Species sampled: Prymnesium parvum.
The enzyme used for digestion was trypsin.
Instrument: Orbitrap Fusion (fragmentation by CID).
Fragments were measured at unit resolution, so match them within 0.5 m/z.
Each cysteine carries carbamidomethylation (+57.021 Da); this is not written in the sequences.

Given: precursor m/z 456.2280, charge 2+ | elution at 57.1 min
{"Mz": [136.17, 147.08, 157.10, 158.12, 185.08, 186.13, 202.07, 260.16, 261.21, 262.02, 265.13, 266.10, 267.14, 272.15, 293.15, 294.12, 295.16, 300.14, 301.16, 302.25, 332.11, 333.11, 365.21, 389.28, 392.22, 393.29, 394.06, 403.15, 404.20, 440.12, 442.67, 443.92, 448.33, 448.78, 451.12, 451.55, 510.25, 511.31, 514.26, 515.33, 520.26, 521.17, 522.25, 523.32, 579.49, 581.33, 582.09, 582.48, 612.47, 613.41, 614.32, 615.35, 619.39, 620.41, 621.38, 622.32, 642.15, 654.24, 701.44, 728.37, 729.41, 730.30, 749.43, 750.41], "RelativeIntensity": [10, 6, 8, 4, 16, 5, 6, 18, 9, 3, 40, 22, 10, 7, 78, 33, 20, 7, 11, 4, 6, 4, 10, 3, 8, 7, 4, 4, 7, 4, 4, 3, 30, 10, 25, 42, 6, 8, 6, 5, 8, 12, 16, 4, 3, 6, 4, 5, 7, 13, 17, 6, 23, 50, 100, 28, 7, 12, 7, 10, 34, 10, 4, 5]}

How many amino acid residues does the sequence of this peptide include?
Its length is 7 residues.

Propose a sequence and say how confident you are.
YEVMEIK
Probability: 0.98
Other possibilities: -

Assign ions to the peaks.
[(293.15, "b2"), (265.13, "a2"), (619.39, "y5"), (260.16, "y2"), (520.26, "y4"), (392.22, "b3"), (147.08, "y1"), (389.28, "y3")]